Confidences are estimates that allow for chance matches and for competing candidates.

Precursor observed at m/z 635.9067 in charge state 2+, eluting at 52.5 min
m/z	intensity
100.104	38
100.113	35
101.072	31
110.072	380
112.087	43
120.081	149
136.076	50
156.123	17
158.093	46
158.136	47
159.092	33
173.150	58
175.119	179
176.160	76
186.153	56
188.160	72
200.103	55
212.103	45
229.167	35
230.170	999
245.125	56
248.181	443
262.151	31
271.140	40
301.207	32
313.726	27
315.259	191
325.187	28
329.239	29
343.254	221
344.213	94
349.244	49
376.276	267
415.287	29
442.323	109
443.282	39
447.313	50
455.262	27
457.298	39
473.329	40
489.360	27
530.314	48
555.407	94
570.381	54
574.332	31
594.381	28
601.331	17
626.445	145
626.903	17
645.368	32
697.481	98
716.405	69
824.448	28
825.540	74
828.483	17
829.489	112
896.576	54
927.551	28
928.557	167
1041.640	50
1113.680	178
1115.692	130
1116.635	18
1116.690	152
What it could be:
#1 [TMT6plex]-IVLAAQAISR (confidence 50%)
#2 [TMT6plex]-LVLAAQALSR (confidence 50%)
Measured neutral mass: 1269.799 Da
Fragment annotation (top candidate): 101.07 -> Q immonium, 112.09 -> R-NH3 immonium, 158.09 -> y1-NH3, 175.12 -> y1, 230.17 -> cleaved tag, 245.13 -> y2-NH3, 262.15 -> y2, 271.14 -> int AAQ, 315.26 -> a1, 343.25 -> b1, 442.32 -> b2, 555.41 -> b3, 574.33 -> y5, 626.45 -> b4, 626.90 -> parent-H2O^2+, 645.37 -> y6, 697.48 -> b5, 716.41 -> y7, 825.54 -> b6, 829.49 -> y8, 896.58 -> b7, 928.56 -> y9

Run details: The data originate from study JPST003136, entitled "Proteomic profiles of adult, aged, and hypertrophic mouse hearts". Source species: Mus musculus. Sample details: strain: C57BL/6J; material: heart left ventricle. Protease used: trypsin. Precursors were fragmented using HCD; instrument: Q Exactive.